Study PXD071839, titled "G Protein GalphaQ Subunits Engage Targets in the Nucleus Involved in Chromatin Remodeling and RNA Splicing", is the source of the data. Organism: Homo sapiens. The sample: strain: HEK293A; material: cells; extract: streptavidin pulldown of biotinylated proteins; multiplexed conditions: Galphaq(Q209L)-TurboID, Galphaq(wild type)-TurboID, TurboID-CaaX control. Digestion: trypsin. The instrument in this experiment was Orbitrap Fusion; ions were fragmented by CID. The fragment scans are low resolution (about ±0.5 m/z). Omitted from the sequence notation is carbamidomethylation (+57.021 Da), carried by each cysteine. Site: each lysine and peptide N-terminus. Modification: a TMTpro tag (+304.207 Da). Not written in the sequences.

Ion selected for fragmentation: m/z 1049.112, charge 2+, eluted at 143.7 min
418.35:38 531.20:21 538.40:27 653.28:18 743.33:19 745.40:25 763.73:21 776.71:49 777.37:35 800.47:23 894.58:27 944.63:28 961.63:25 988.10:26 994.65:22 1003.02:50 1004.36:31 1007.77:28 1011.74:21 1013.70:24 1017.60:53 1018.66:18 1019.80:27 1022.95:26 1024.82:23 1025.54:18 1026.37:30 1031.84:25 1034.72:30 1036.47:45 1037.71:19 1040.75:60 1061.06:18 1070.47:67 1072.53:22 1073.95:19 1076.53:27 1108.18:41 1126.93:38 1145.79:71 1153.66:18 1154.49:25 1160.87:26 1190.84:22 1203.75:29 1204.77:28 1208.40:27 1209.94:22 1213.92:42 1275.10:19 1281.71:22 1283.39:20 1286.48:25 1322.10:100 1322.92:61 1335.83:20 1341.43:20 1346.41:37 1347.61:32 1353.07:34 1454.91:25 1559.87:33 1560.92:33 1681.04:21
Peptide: LLLTAQQMLQDSK, very strong
PTMs: only the fixed ones
Chemical formula: C80[13C]14H163N19[15N]4O27S
Monoisotopic mass: 2096.2161 Da
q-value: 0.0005
Protein match: Serine/threonine-protein kinase N1 (PKN1, Q16512)
Position in protein: 162-174
Organism: Homo sapiens
Residues the ladder does not order: L3-T4, L9-Q10, S12-K13
Peak assignments: 418.35 -> b1; 531.20 -> b2; 538.40 -> y2; 653.28 -> y3; 745.40 -> b4; 894.58 -> y5; 944.63 -> b6; 1025.54 -> y6; 1072.53 -> b7; 1153.66 -> y7; 1203.75 -> b8; 1281.71 -> y8; 1353.07 -> y9; 1559.87 -> b11; 1560.92 -> b11+i